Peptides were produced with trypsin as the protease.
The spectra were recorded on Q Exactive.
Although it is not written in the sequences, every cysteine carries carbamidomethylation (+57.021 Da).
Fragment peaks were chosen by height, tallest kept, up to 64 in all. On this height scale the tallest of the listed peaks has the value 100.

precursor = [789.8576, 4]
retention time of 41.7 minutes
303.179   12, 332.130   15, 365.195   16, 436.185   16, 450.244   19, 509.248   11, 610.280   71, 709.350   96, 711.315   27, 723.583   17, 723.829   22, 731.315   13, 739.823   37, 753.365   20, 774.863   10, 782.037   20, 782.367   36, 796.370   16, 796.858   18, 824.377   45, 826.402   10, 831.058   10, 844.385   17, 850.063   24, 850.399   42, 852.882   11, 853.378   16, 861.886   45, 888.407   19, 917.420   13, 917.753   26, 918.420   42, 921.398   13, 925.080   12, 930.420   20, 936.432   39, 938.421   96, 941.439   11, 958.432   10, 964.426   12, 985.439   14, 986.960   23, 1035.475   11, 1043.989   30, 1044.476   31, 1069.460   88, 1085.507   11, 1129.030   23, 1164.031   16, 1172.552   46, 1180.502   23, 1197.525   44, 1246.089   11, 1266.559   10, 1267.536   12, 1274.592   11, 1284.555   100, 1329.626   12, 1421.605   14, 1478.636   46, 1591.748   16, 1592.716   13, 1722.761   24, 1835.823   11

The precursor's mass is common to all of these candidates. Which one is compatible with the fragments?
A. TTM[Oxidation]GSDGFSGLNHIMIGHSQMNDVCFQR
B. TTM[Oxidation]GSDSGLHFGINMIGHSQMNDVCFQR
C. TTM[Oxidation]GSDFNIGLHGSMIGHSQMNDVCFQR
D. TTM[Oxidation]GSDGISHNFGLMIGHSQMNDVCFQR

Chosen: A (TTM[Oxidation]GSDGFSGLNHIMIGHSQMNDVCFQR).

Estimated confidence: 99%
Annotated peaks:
303.179,y2
332.130,b3-H2O
365.195,internal-LNH
450.244,y3
610.280,y4
709.350,y5
711.315,y11++
731.315,y12-NH3++
739.823,y12++
782.037,y20+++
782.367,y20+++ M+1
796.370,y13++
824.377,y6
831.058,y21+++
850.063,y22+++
850.399,y22+++ M+1
852.882,y14-H2O++
853.378,y14-NH3++
861.886,y14++
888.407,y23+++
917.420,y24+++
917.753,y24+++ M+1
918.420,y15++
921.398,y7-NH3
936.432,y25+++
938.421,y7
985.439,y26+++
986.960,y16++
1035.475,b20-H2O++
1043.989,y17++
1044.476,b20++
1069.460,y8
1129.030,y19++
1164.031,y20-NH3++
1172.552,y20++
1180.502,y9-NH3
1197.525,y9
1246.089,y21++
1266.559,y10-H2O
1267.536,y10-NH3
1274.592,y22++
1284.555,y10
1421.605,y11
1478.636,y12
1722.761,y14